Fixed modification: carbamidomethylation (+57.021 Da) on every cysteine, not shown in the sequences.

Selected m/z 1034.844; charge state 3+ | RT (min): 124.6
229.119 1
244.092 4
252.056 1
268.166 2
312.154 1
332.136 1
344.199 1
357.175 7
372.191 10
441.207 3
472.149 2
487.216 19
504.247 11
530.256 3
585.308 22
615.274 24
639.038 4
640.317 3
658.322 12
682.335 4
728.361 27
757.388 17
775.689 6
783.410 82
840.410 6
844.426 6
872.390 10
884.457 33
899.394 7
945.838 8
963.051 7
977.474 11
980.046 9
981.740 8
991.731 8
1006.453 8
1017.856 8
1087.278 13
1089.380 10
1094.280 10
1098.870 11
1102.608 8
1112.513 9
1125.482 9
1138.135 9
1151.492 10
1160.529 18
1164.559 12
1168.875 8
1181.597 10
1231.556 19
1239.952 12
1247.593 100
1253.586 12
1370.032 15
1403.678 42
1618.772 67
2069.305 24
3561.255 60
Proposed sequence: [Gln->pyro-Glu]-QFLDQIPAVFDQVSQGVSEFTPTPAQNR, probability 90%
Modifications: cyclisation to pyroglutamate on the N-terminus; Calculated mass: 3101.5094 Da; Intensity explained: 51%; Source protein: Uncharacterized protein (LOC112285558, A0A7I4BVT2); Residues: 290-317
Identified fragments:
- y5, 585.308
- y7, 783.410
- y8, 884.457
- y11, 1247.593
- y13, 1403.678
- y15, 1618.772
- b3, 372.191
- b4, 487.216
- b5, 615.274
- b6, 728.361
- a3, 344.199
- int(LD), 229.119
- int(DQ), 244.092
- int(PAV), 268.166
- int(LDQ), 357.175
- int(FLDQ), 504.247
- int(PAVFD), 530.256

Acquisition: The sample under study is from Physcomitrium patens. Proteolysis: trypsin. These spectra were measured on LTQ Orbitrap Velos.